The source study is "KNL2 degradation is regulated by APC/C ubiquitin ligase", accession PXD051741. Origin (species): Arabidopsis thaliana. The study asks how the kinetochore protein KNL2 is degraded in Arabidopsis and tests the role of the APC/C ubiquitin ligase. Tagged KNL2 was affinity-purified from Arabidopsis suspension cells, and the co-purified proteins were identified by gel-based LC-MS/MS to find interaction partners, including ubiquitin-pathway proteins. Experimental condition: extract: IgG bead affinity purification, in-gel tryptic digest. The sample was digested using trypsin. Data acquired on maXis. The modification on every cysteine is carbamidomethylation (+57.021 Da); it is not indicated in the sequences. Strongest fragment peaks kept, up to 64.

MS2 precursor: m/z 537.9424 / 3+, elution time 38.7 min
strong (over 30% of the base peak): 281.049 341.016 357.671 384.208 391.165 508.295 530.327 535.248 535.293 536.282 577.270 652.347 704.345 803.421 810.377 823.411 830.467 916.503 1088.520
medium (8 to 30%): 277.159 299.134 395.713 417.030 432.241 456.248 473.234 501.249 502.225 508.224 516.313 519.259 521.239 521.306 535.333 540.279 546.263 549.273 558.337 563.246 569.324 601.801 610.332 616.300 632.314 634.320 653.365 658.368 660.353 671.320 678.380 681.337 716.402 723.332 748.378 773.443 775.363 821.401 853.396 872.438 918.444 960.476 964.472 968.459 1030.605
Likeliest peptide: FVHPNIDHMIFNK
Probability: 90%
Chemical formula: C75H110N20O18S
Calculated mass: 1610.8028 Da
Precursor error: +1.6 ppm
Matched intensity: 11%
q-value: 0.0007
Neutral mass: 1610.805 Da
Residues whose order the peaks leave open: F1-H3, P4-D7, I10-K13
Fragment ions: b3+ 384.21, y4+ 521.31, b9++ 546.26, y5+ 652.35, b7+ 823.41, b8+ 960.48